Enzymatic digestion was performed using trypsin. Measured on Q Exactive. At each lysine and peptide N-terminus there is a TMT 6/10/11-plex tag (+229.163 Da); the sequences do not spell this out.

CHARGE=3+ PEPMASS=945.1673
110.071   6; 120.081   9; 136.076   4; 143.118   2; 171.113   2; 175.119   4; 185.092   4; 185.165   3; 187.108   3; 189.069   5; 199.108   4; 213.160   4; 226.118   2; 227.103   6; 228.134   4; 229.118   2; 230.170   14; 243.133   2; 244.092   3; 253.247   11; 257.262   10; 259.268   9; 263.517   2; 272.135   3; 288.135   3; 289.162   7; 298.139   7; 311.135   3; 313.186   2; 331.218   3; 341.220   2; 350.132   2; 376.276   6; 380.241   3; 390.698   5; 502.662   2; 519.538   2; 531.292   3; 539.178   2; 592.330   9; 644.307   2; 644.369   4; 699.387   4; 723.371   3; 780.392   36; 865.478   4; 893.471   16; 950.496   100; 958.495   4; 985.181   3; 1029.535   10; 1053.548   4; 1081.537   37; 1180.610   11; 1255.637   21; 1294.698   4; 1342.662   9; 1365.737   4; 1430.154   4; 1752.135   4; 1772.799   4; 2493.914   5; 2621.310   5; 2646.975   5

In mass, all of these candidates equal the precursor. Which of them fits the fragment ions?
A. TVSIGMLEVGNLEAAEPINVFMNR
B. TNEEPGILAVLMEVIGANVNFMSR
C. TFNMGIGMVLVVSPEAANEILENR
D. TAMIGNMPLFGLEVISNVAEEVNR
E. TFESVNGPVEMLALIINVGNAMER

TFNMGIGMVLVVSPEAANEILENR, choice C.

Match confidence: confident
Assignments: y1 175.119; y2 289.162; y4 531.292; y5 644.369; y8 958.495; y9 1029.535; y11 1255.637; y12 1342.662; b1 331.218; b3 592.330; b4 723.371; b5 780.392; b6 893.471; b7 950.496; b8 1081.537; b9 1180.610; y2-NH3 272.135; a6 865.478; a8 1053.548; internal GI-CO 143.118; internal GI 171.113; internal SP 185.092; internal VL-CO 185.165; internal VS 187.108; internal MG 189.069; internal PE-CO 199.108; internal VL 213.160; internal PE 227.103; internal GIG 228.134; internal EI 243.133; internal NE 244.092; internal PEA 298.139; imm. F 120.081; whole tag 230.170